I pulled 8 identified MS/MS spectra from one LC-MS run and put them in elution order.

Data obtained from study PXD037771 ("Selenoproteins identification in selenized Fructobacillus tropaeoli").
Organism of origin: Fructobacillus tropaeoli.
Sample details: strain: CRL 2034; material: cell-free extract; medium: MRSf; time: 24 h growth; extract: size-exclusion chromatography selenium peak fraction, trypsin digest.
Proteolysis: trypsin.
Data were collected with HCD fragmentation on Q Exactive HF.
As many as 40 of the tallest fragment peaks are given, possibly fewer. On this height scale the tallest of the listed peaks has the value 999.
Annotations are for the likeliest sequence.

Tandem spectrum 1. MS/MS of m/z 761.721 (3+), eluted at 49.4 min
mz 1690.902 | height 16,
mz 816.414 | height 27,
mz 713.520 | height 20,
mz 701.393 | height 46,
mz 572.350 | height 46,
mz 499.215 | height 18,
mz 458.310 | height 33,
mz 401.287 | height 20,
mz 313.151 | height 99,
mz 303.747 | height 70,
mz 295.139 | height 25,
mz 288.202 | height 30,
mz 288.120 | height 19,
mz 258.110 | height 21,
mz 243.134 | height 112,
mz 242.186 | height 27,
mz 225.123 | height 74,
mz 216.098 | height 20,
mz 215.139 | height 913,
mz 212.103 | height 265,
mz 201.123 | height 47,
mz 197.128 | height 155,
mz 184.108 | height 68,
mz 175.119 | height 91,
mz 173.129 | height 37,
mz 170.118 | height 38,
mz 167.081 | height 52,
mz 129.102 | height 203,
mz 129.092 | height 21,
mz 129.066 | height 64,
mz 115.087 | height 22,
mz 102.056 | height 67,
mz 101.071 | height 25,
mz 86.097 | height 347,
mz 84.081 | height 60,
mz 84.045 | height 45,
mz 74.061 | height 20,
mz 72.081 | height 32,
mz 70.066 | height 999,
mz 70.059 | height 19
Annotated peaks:
- y1 +R, 175.119
- y2 +I, 288.202
- y3 +I, 401.287
- y4 +G, 458.310
- y5 +N, 572.350
- y6 +E, 701.393
- y7 +D, 816.414
- b2 +EI, 243.134
- b2-H2O, 225.123
- a1, 102.056
- a2, 215.139
- PN-CO internal, 184.108
- PN internal, 212.103
- NT internal, 216.098
- LK internal, 242.186
- EQ internal, 258.110
- TGE internal, 288.120
- PNT-H2O internal, 295.139
- PNT internal, 313.151
- PNTGE internal, 499.215
- imm. P, 70.066
- imm. T, 74.061
- imm. E-H2O, 84.045
- imm. K-NH3, 84.081
- imm. L/I, 86.097
- imm. Q, 101.071
Best hit: EIPNTGEEQLKDLDENGIIR (highly likely, 90%)

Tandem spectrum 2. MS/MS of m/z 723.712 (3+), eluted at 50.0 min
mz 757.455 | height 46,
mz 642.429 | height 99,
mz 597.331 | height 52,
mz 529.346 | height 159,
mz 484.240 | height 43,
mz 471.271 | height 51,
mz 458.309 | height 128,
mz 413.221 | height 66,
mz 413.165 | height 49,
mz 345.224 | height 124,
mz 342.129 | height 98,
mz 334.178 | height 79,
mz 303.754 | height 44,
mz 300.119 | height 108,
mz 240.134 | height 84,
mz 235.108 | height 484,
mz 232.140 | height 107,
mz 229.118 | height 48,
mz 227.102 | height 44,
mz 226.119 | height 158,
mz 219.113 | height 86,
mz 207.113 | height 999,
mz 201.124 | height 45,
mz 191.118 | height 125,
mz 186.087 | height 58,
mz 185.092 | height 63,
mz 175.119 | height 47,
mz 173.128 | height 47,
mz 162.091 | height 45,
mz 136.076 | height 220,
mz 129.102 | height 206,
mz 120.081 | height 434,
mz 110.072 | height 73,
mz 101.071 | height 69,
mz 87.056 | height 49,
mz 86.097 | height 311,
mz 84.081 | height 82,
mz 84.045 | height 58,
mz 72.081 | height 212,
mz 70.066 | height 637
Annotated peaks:
- y1 +R, 175.119
- y2 +G, 232.140
- y3 +I, 345.224
- y4 +I, 458.309
- y5 +A, 529.346
- y6 +L, 642.429
- y7 +D, 757.455
- y9²⁺ +PS, 471.271
- b2 +SF, 235.108
- b3 +V, 334.178
- a2, 207.113
- PS internal, 185.092
- VE-CO internal, 201.124
- PQ internal, 226.119
- PE internal, 227.102
- VE internal, 229.118
- PSD internal, 300.119
- PED internal, 342.129
- PEDA internal, 413.165
- PSDLA internal, 484.240
- imm. P, 70.066
- imm. V, 72.081
- imm. E-H2O, 84.045
- imm. K-NH3, 84.081
- imm. L/I, 86.097
- imm. Q, 101.071
- imm. F, 120.081
Best hit: SFVEKPQPEDAPSDLAIIGR (almost certain, 99%)

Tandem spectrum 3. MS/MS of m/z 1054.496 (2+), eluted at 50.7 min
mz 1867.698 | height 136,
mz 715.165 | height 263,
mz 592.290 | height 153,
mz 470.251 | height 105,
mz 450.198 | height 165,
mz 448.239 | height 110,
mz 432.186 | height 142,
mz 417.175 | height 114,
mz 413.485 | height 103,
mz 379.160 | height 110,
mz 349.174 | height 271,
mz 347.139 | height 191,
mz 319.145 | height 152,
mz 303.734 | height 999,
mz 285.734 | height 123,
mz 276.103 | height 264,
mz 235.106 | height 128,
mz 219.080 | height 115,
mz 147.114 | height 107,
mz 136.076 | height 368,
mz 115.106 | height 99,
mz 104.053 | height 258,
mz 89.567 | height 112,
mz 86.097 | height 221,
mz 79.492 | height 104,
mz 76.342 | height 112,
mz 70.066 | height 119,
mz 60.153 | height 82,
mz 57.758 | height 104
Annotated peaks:
- y1 +K, 147.114
- y3 +SD, 349.174
- y4 +V, 448.239
- y6 +SG, 592.290
- b2 +MS, 219.080
- b3 +G, 276.103
- b4 +A, 347.139
- a4, 319.145
- SGAY internal, 379.160
- imm. L/I, 86.097
- imm. M, 104.053
- imm. Y, 136.076
Best hit: MSGAYALSTTYIQESGVSDK (highly likely, 90%)

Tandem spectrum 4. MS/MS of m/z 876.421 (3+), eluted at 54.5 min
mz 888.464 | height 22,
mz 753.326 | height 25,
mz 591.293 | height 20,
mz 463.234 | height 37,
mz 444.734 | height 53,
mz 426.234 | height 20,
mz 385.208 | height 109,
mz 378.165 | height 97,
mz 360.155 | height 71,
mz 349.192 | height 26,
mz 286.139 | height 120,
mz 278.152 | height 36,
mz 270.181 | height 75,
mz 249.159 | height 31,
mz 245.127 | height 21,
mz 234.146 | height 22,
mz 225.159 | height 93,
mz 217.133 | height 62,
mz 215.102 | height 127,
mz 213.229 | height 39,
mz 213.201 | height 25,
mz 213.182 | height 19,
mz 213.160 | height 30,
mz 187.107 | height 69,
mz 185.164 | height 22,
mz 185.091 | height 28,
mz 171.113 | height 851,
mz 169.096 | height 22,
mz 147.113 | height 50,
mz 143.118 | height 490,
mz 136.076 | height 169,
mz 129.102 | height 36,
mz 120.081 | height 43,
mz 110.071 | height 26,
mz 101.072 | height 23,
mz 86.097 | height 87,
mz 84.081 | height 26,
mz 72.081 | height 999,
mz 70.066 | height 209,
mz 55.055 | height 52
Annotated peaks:
- y1 +K, 147.113
- y2 +M, 278.152
- y3 +A, 349.192
- y4 +N, 463.234
- y5 +Q, 591.293
- y8 +PSL, 888.464
- y8²⁺, 444.734
- b2 +VA, 171.113
- b3 +V, 270.181
- b4 +D, 385.208
- y1-H2O, 129.102
- a2, 143.118
- PS internal, 185.091
- VD-CO internal, 187.107
- VD internal, 215.102
- PF-CO internal, 217.133
- PF internal, 245.127
- AVD internal, 286.139
- DPF internal, 360.155
- PSLQ internal, 426.234
- imm. P, 70.066
- imm. V, 72.081
- imm. K-NH3, 84.081
- imm. L/I, 86.097
- imm. Q, 101.072
- imm. H, 110.071
- imm. F, 120.081
- imm. Y, 136.076
Best hit: VAVDPFDAQGHPYGEGVPSLQNAMK (highly likely, 90%)

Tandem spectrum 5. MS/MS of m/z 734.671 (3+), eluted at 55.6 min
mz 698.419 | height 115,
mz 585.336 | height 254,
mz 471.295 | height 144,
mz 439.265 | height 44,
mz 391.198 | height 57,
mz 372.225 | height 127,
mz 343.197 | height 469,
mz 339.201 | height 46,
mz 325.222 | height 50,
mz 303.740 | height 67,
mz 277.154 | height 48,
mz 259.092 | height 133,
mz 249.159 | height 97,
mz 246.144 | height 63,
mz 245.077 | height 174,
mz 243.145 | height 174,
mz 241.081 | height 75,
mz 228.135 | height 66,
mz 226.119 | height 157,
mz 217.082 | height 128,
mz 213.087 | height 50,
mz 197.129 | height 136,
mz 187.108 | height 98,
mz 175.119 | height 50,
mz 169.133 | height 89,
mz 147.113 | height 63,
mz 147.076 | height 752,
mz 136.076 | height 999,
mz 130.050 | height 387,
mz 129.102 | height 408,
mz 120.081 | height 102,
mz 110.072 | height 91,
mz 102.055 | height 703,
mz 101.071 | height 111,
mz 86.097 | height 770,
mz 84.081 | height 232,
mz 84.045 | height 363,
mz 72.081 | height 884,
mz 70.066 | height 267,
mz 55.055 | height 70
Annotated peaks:
- y1 +Q, 147.076
- y2 +V, 246.144
- y3 +P, 343.197
- y4 +K, 471.295
- y5 +N, 585.336
- y6 +L, 698.419
- b2 +DE, 245.077
- y1-NH3, 130.050
- y2-H2O, 228.135
- a2, 217.082
- PV-CO internal, 169.133
- VS internal, 187.108
- PV internal, 197.129
- EE-H2O internal, 241.081
- NK internal, 243.145
- YL-CO internal, 249.159
- EE internal, 259.092
- YL internal, 277.154
- KPV internal, 325.222
- YLN internal, 391.198
- NKPV internal, 439.265
- imm. P, 70.066
- imm. V, 72.081
- imm. E-H2O, 84.045
- imm. K-NH3, 84.081
- imm. L/I, 86.097
- imm. Q, 101.071
- imm. E, 102.055
- imm. H, 110.072
- imm. Y, 136.076
Best hit: DEVSHWDDVEEYLNKPVQ (highly likely, 90%)

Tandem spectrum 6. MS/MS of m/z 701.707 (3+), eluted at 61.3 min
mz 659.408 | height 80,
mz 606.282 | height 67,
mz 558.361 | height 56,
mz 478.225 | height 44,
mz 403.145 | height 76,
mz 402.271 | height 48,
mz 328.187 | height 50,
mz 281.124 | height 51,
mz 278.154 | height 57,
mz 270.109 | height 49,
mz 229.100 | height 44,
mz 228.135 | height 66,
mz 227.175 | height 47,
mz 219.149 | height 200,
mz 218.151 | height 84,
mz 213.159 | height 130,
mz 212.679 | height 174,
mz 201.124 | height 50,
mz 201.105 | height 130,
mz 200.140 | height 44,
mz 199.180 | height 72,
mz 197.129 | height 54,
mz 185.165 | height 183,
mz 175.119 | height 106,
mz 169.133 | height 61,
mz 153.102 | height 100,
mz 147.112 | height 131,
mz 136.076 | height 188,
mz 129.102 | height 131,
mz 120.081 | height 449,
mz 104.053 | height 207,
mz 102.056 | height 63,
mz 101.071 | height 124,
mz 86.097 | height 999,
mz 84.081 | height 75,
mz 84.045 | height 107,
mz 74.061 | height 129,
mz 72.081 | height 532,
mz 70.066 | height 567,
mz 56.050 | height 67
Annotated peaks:
- y1 +K, 147.112
- y1²⁺, 74.061
- y2 +A, 218.151
- y4 +AL, 402.271
- y6 +GV, 558.361
- y7 +T, 659.408
- y1-H2O, 129.102
- y2-H2O, 200.140
- y2-NH3, 201.124
- GVA internal, 228.135
- imm. P, 70.066
- imm. V, 72.081
- imm. E-H2O, 84.045
- imm. K-NH3, 84.081
- imm. L/I, 86.097
- imm. Q, 101.071
- imm. E, 102.056
- imm. F, 120.081
Best hit: GDRPLETALTDFQTGVALAK (highly likely, 90%)

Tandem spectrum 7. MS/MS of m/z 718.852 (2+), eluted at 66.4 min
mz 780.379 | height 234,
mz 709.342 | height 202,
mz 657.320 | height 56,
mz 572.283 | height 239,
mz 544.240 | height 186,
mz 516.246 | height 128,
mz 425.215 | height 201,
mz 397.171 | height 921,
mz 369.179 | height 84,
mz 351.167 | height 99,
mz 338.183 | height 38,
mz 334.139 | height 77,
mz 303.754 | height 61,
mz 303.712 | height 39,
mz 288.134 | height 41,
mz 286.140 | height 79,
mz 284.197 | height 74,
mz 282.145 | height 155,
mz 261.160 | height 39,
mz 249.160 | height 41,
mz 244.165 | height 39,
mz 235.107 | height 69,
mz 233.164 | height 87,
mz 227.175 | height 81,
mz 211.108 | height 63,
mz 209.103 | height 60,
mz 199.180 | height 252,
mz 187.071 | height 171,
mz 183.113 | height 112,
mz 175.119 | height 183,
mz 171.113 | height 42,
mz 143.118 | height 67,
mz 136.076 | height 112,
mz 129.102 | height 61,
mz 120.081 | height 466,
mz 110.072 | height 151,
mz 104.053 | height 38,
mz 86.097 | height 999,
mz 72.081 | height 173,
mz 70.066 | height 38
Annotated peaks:
- y1 +R, 175.119
- y2 +Y, 338.183
- y3 +S, 425.215
- y4 +F, 572.283
- y5 +H, 709.342
- y6 +A, 780.379
- b2 +[Gln->pyro-Glu]-QV, 211.108
- b3 +A, 282.145
- b4 +D, 397.171
- b5 +F, 544.240
- b6 +I, 657.320
- a2, 183.113
- a4, 369.179
- a5, 516.246
- VA-CO internal, 143.118
- VA internal, 171.113
- AD internal, 187.071
- AH internal, 209.103
- FI-CO internal, 233.164
- FS internal, 235.107
- FI internal, 261.160
- VAD internal, 286.140
- ADF internal, 334.139
- imm. V, 72.081
- imm. L/I, 86.097
- imm. H, 110.072
- imm. F, 120.081
- imm. Y, 136.076
Best hit: [Gln->pyro-Glu]-QVADFIAHFSYR (almost certain, 99%)

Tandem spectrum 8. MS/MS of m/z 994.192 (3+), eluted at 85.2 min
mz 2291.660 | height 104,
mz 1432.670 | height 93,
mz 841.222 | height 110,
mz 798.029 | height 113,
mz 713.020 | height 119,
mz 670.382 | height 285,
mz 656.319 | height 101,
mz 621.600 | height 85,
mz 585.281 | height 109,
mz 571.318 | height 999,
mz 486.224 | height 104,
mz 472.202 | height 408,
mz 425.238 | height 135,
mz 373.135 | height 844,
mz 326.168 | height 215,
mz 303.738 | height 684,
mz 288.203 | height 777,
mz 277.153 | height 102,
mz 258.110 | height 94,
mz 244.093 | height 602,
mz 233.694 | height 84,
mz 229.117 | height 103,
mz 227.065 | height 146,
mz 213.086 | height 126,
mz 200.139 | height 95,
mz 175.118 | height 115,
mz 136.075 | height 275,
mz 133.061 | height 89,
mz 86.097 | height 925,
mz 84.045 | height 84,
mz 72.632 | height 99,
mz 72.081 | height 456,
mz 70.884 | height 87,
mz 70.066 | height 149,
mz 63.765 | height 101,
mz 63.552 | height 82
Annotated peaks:
- y1 +R, 175.118
- y2 +L, 288.203
- y5 +PAD, 571.318
- y6 +V, 670.382
- b2 +DQ, 244.093
- b3 +E, 373.135
- b4 +V, 472.202
- b5 +L, 585.281
- b6 +A, 656.319
- y5-H2O²⁺, 277.153
- b2-NH3, 227.065
- PD internal, 213.086
- EV internal, 229.117
- PDL internal, 326.168
- PDLV internal, 425.238
- imm. P, 70.066
- imm. V, 72.081
- imm. E-H2O, 84.045
- imm. L/I, 86.097
- imm. Y, 136.075
Best hit: DQEVLAPDLVVGDLVYLEAGDVVPADLR (highly likely, 90%)